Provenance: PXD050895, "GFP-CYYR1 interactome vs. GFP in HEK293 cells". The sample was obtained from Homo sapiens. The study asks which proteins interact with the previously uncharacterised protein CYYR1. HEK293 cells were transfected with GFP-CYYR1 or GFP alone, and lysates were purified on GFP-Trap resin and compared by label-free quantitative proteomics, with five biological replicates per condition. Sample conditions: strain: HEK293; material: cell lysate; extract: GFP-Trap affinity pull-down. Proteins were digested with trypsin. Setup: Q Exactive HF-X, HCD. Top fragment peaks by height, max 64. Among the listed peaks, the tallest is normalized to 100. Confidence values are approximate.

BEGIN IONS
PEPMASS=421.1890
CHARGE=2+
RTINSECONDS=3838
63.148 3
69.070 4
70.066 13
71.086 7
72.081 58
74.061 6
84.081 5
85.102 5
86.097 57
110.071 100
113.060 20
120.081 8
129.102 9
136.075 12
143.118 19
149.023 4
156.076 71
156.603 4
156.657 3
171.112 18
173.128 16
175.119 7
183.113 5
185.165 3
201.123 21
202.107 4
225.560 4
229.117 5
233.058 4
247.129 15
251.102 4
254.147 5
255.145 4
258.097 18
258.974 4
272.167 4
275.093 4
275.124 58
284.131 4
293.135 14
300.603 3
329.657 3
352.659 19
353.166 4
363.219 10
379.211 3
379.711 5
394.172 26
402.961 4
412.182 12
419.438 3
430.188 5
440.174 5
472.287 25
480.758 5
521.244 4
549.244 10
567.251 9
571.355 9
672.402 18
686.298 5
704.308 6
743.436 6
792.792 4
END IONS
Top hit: SILCCM[Oxidation]R [likely, 75%]
Annotation:
immonium L/I 86.097
a(2) 173.128
y(1) 175.119
b(2)-H2O 183.113
b(2) 201.123
prec-H2O++ 412.182
Apparently also in the isolation window: VATVSLPR (2+), giving b(2) 171.112, y(4) 472.287, y(5) 571.355, y(6) 672.402, y(7) 743.436